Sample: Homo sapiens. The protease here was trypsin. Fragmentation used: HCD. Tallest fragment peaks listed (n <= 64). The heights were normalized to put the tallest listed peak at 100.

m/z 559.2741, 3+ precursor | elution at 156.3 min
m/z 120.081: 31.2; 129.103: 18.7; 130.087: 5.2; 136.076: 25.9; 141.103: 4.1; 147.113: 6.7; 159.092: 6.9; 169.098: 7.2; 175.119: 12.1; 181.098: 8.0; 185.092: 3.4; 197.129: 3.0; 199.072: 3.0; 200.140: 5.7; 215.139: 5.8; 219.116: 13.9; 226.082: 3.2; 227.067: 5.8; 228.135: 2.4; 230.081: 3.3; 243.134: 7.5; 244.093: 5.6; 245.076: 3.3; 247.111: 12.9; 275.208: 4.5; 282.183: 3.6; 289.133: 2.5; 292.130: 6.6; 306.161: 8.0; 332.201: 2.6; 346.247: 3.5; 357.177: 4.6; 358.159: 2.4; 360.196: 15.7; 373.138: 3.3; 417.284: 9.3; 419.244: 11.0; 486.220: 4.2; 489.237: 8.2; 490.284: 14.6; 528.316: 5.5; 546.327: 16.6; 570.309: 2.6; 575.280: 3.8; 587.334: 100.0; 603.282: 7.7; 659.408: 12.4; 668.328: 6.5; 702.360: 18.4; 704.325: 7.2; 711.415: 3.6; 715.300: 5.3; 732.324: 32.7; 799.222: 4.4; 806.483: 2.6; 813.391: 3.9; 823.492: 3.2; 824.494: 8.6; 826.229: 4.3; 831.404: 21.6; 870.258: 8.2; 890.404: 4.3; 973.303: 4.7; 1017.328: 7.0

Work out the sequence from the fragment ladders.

The neutral mass is 1674.800 Da for the 3+ precursor at m/z 559.2741.

Series: y; read from: C-terminus; start: water plus a proton (19.018):
y1 175.119: +156.101 = R
y2 306.161: +131.042 = M
y3 419.244: +113.083 = L/I
y4 490.284: +71.040 = A
y5 587.334: +97.050 = P
y6 702.360: +115.026 = D
y7 831.404: +129.044 = E
What is left from the last y ion to MH+: 844.40 = a gap (residues unknown)

b series, reading in from the N-terminus, initial value a proton (1.007):
b2 247.111: +246.104 = perhaps M(+15.99) + V (order unknown)
b3 360.196: +113.085 = L/I
b4 489.237: +129.041 = E
b5 603.282: +114.045 = N
b6 732.324: +129.042 = E

Given the precursor mass, the b ion at 732.324 and the y ion at 831.404 break bonds that are 113.09 apart: L/I

Sequence with mass gaps: <gap 246.104>LENELEDPALMR. Leu and Ile weigh the same, so both are written L.

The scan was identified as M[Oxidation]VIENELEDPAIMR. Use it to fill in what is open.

246.104 = M[Oxidation]V (calculated 246.104)
The peptide's calculated mass is 1674.796 Da.

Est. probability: 0.99
Matched peaks:
ion	m/z
internal PA-CO	141.103
internal PA	169.098
y1	175.119
internal IE-CO	215.139
a2	219.116
internal EN-H2O	226.082
internal ED-H2O	227.067
internal IE	243.134
internal EN	244.093
internal ED	245.076
b2	247.111
internal PAI	282.183
y2-NH3	289.133
y2	306.161
a3	332.201
internal IEN	357.177
internal LED	358.159
b3	360.196
internal ENE	373.138
y3	419.244
internal IENE	486.220
b4	489.237
y4	490.284
y5-NH3	570.309
y5	587.334
b5	603.282
b6-CH4SO	668.328
y6	702.360
a6	704.325
b6-NH3	715.300
b6	732.324
y7-H2O	813.391
y7	831.404